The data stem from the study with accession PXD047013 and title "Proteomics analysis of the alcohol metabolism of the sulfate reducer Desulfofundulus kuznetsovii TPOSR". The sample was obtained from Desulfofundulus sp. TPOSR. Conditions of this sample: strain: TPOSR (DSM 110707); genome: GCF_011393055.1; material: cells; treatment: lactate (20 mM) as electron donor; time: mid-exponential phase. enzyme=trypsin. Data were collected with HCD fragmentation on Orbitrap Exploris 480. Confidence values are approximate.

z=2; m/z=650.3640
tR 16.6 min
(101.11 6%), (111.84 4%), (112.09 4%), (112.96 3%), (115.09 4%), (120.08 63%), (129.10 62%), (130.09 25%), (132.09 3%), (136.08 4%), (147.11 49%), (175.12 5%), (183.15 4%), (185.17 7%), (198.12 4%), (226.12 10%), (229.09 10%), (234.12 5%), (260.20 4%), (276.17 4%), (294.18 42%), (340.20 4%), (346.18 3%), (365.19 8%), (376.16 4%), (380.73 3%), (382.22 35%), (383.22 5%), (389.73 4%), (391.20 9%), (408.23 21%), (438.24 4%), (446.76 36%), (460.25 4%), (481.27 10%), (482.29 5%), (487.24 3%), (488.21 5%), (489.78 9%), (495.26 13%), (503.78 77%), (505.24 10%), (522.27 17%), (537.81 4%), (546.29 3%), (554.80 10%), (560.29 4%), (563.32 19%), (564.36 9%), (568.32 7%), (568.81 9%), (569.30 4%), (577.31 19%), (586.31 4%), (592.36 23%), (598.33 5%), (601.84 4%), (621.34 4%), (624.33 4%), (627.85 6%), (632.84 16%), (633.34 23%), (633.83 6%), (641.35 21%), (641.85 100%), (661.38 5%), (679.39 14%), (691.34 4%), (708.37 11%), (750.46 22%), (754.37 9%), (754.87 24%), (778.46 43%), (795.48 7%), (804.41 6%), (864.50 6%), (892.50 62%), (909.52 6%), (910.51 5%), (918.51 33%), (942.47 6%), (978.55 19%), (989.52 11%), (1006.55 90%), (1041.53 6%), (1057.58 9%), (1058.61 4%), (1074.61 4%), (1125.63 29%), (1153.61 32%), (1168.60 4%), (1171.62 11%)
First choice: PQRPISVNNFK
Reliability: 0.99
Elemental formula: C58H94N18O16
Precursor mass error: +3.0 ppm
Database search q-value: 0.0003
Observed mass: 1298.713 Da
Residues whose order the peaks leave open: P4-I5
Annotation: {"y1+": 147.11, "y2+": 294.18, "y3+": 408.23, "y4+": 522.27, "y5+": 621.34, "y6+": 708.37, "y8+": 918.51, "y9+": 1074.61, "y9++": 537.81, "y10++": 601.84, "b2+": 226.12, "b3+": 382.22, "b5+": 592.36, "b6+": 679.39, "b6++": 340.20, "b7+": 778.46, "b7++": 389.73, "b8+": 892.50, "b8++": 446.76, "b9+": 1006.55, "b9++": 503.78, "b10+": 1153.61, "b10++": 577.31, "y1-H2O+": 129.10, "y1-NH3+": 130.09, "y2-H2O+": 276.17, "y3-NH3+": 391.20, "y4-NH3+": 505.24, "y6-NH3+": 691.34, "y9-NH3+": 1057.58, "b3-NH3+": 365.19, "b6-H2O+": 661.38, "b7-H2O++": 380.73, "b8-NH3++": 438.24, "b9-NH3+": 989.52, "b9-NH3++": 495.26, "a2+": 198.12, "a5+": 564.36, "a7+": 750.46, "a8+": 864.50, "a9+": 978.55, "a10+": 1125.63, "prec-NH3++": 641.85, "internal NN": 229.09, "internal NNF": 376.16, "Imm-K": 101.11, "Imm-R-NH3": 112.09, "Imm-F": 120.08}